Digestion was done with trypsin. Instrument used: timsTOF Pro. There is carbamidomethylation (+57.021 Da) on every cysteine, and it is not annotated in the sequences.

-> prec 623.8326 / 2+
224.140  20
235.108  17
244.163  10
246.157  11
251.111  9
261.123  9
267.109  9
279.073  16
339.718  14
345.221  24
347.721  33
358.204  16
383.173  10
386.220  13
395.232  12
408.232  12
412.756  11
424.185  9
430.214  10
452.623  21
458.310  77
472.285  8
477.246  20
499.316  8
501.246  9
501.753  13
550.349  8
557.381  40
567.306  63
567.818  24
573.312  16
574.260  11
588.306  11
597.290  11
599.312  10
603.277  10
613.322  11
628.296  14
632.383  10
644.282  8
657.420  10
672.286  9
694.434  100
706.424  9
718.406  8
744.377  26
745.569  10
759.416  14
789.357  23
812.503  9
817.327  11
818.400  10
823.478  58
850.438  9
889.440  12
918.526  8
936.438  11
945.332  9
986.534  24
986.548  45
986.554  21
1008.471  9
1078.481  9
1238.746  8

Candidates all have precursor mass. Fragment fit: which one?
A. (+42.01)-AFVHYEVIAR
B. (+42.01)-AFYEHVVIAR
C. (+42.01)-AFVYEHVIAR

Option B.

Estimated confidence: confident
Identified fragments: 246.157 -> y2 | 458.310 -> y4 | 557.381 -> y5 | 694.434 -> y6 | 347.721 -> y6 2+ | 823.478 -> y7 | 986.548 -> y8 | 567.306 -> y9 2+ | 261.123 -> b2 | 424.185 -> b3 | 789.357 -> b6 | 672.286 -> b5-H2O | 267.109 -> EH internal